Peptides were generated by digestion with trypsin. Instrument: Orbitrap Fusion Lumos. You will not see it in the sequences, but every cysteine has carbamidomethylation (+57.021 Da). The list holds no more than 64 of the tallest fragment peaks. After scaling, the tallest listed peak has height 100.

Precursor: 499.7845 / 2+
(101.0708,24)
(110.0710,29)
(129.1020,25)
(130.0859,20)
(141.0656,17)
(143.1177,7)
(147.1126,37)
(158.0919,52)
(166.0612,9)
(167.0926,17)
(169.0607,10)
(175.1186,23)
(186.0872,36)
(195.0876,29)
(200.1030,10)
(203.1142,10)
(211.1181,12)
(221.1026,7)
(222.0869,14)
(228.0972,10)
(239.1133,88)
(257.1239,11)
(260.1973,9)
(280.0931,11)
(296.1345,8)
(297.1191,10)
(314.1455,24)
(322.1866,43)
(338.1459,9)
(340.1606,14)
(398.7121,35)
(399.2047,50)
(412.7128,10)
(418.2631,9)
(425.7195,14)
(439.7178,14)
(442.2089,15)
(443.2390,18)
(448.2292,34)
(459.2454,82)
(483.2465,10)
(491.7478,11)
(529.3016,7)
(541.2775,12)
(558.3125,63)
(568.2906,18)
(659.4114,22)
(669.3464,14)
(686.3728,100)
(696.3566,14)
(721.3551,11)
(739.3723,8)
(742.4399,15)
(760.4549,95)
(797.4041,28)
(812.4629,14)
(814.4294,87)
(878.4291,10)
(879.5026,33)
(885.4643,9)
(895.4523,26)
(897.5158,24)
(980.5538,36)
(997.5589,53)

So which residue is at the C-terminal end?
Lysine, symbol K.

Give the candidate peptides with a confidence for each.
THTIQGTIK - confident

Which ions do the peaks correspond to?
y(1) 147.11
y(2) 260.20
y(4) 418.26
y(6) 659.41
y(7) 760.45
y(8) 897.52
b(2) 239.11
b(3) 340.16
b(7) 739.37
y(1)-H2O 129.10
y(1)-NH3 130.09
y(5)-NH3 529.30
y(7)-H2O 742.44
y(8)-H2O 879.50
b(2)-H2O 221.10
b(7)-H2O 721.36
a(2) 211.12
imm(Q) 101.07
imm(H) 110.07
Likely co-fragmented peptide: NAQQVHFR (2+, m/z 500.26): y(1) 175.12, b(2) 186.09, b(3) 314.15, y(2) 322.19, y(3) 459.25, y(4) 558.31, y(5) 686.37, y(6) 814.43, y(7) 885.46